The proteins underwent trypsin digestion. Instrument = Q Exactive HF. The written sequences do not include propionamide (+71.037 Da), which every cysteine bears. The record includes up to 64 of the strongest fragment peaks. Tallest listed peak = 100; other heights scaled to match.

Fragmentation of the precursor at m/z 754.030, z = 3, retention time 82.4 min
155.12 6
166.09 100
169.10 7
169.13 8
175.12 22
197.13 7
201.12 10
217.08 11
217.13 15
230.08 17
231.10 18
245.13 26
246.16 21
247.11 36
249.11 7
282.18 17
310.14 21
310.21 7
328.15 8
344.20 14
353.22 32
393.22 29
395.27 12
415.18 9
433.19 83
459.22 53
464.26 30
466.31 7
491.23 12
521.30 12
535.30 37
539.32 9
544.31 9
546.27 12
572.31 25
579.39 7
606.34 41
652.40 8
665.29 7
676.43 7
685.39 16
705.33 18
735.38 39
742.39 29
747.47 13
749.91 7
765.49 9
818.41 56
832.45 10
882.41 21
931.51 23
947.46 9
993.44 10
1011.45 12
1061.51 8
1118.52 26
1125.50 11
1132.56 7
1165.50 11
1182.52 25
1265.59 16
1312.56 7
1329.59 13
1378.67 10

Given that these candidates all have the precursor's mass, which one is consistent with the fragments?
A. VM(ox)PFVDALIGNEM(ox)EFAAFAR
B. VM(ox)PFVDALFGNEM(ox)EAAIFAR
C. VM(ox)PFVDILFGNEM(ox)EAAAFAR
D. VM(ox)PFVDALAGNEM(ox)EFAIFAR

Option C. b and y ion matches: 8 for A, 6 for B, 18 for C and 6 for D.

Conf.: very high, 99%
Peak assignments: 433.19 y8-NH3++ | 818.41 b7 | 459.22 PFVD internal | 606.34 y6 | 735.38 y7 | 535.30 y5 | 247.11 b2 | 464.26 y4 | 393.22 y3 | 245.13 PF internal | 1118.52 y11-CH4SO | 572.31 PFVDI internal | 1182.52 y11 | 175.12 y1 | 882.41 y8 | 246.16 y2 | 705.33 b6 | 685.39 PFVDIL internal | 1265.59 y12-CH4SO | 217.13 PF-CO internal | 344.20 PFV internal | 1329.59 y12 | 1011.45 y9 | 491.23 b4 | 1125.50 y10 | 1165.50 y11-NH3 | 993.44 y9-H2O | 1378.67 b12 | 947.46 y9-CH4SO | 1061.51 y10-CH4SO | 665.29 y12++ | 1312.56 y12-NH3